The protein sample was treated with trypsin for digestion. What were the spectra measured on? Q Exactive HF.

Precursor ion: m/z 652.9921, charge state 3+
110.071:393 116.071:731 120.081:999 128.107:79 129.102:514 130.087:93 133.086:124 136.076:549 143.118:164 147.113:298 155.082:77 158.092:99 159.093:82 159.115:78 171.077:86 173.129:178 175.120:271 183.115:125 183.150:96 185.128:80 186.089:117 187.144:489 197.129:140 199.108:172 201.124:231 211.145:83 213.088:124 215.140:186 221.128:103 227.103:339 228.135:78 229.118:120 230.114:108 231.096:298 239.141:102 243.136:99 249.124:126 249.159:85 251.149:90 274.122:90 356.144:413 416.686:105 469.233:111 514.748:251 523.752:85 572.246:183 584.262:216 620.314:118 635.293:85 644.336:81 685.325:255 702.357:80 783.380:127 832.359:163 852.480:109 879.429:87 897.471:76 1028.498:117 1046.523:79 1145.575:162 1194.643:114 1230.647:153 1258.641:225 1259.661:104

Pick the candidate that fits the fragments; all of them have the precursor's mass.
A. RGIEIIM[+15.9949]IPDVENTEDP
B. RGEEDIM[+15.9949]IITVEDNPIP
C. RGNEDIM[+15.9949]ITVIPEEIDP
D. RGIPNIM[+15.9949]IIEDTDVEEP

RGNEDIM[+15.9949]ITVIPEEIDP, option C. The b and y ion matches total 2 for A, 2 for B, 9 for C and 1 for D.

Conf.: very high
What each peak is:
* 116.071 = y1
* 213.088 = y2-H2O
* 231.096 = y2
* 356.144 = int. PEE
* 416.686 = b7²⁺
* 514.748 = b9-H2O²⁺
* 523.752 = b9²⁺
* 572.246 = b5
* 584.262 = y5-H2O
* 685.325 = b6
* 832.359 = b7
* 1028.498 = b9-H2O
* 1145.575 = b10
* 1194.643 = b11-CH4SO
* 1230.647 = a11
* 1258.641 = b11